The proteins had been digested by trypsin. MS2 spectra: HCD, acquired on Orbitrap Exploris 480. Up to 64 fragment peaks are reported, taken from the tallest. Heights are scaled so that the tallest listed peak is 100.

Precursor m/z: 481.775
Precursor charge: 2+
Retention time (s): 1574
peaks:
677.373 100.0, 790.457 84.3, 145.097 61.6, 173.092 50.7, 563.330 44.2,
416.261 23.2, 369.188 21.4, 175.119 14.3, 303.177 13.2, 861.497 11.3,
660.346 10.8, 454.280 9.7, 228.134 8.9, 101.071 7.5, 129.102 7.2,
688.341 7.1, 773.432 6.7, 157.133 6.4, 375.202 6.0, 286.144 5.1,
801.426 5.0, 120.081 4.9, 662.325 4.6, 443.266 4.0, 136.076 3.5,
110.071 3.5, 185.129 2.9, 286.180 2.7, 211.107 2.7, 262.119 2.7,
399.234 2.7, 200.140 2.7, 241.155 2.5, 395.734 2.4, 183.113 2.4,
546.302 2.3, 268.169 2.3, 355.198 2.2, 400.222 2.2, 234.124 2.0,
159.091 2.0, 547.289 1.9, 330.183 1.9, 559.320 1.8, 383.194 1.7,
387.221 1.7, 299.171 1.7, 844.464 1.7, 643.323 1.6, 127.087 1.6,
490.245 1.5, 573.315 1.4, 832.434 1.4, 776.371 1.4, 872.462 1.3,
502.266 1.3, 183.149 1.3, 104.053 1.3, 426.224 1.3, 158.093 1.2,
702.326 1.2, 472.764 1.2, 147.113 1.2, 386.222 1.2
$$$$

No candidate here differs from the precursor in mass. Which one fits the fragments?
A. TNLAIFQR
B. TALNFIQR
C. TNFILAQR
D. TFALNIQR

B. Counting the matched b and y ions gives 5 for A, 12 for B, 3 for C and 5 for D.

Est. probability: 99%
Fragment ions: y1 175.119, y2 303.177, y3 416.261, y4 563.330, y5 677.373, y6 790.457, y6²⁺ 395.734, y7 861.497, b2 173.092, b3 286.180, b4 400.222, b5 547.289, y1-NH3 158.093, y3-NH3 399.234, y4-NH3 546.302, y5-NH3 660.346, y6-NH3 773.432, y6-NH3²⁺ 387.221, y7-NH3 844.464, b3-H2O 268.169, b4-NH3 383.194, a2 145.097, internal AL-CO 157.133, internal AL 185.129, internal LN-CO 200.140, internal LN 228.134, internal NF-CO 234.124, internal NF 262.119, internal ALN 299.171, internal LNF 375.202, imm Q 101.071, imm F 120.081